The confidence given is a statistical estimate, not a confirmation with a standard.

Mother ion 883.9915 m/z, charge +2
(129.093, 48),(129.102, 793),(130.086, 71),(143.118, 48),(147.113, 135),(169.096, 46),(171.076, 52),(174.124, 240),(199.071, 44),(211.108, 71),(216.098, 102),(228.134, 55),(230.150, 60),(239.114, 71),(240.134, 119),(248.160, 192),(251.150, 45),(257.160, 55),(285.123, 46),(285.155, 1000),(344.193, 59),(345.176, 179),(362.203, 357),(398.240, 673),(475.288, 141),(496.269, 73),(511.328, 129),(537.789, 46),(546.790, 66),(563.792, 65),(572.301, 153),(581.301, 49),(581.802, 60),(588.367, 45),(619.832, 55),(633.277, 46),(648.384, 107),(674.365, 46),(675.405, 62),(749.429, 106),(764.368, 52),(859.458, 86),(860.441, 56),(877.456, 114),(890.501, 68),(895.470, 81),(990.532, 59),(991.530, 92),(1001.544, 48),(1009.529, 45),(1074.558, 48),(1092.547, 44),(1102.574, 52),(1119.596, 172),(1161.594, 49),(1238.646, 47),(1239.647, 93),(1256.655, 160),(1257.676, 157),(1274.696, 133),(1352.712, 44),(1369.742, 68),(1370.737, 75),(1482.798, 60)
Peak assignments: 147.113 y1; 248.160 y2; 362.203 y3; 475.288 y4; 588.367 y5; 675.405 y6; 890.501 y8; 1119.596 y10; 1256.655 y11; 1369.742 y12; 285.155 b2; 398.240 b3; 511.328 b4; 648.384 b5; 749.429 b6; 991.530 b8; 496.269 b8++; 546.790 b9++; 130.086 y1-NH3; 230.150 y2-H2O; 344.193 y3-H2O; 345.176 y3-NH3; 1102.574 y10-NH3; 1238.646 y11-H2O; 1239.647 y11-NH3; 619.832 y11-H2O++; 1352.712 y12-NH3; 1074.558 b9-H2O; 537.789 b9-H2O++; 1161.594 b10-H2O; 581.301 b10-H2O++; 581.802 b10-NH3++; 1274.696 b11-H2O; 129.102 a1; 257.160 a2; 216.098 internal-NT; 228.134 internal-IN; 239.114 internal-HT; 251.150 internal-LH; 1370.737 y12 iso1
Peptide: [Carbamidomethyl]-VQLLHTQNTSLINTK
Est. probability: 0.75

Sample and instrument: Sample conditions: genotype: wild type. Proteins were cut into peptides with trypsin. MS2 fragmentation method: HCD.